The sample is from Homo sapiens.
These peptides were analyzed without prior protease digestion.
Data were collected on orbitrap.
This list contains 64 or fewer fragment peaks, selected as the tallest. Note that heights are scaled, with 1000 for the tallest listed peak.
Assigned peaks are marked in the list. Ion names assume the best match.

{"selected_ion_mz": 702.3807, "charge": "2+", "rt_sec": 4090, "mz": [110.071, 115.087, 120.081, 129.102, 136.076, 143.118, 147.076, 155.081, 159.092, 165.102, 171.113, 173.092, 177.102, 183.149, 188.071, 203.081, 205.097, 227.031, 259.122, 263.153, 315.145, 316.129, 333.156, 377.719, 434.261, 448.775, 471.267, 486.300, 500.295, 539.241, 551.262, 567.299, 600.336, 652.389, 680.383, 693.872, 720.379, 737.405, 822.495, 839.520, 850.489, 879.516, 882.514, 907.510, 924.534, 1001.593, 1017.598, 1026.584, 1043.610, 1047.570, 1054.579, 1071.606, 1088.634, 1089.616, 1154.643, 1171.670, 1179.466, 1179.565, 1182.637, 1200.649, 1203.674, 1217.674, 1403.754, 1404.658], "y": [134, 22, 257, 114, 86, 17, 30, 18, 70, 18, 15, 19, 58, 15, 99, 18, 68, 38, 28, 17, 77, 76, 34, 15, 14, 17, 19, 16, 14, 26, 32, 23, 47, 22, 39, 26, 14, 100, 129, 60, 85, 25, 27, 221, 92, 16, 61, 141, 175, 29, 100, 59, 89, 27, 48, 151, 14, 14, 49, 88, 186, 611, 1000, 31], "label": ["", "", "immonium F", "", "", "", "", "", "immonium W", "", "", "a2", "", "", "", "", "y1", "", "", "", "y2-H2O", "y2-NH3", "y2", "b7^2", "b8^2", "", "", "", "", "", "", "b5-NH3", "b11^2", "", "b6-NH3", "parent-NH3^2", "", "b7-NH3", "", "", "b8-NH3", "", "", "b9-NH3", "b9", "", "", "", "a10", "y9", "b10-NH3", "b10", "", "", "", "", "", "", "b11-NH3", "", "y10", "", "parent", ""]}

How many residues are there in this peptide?
The peptide has 12 residues.

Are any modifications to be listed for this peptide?
No, nothing to report.

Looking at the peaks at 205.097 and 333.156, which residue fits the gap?
The gap amounts to 128.059; the matching residue is glutamine (Q) at residue mass 128.059.

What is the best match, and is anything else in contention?
AERRALGIGFQW, 0.99

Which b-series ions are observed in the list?
b7, b8, b9, b10 and b11.

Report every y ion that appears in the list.
y1, y2, y9 and y10.

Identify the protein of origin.
Anthrax toxin receptor 1 (ANTXR1, Q9H6X2), residues 4 to 15.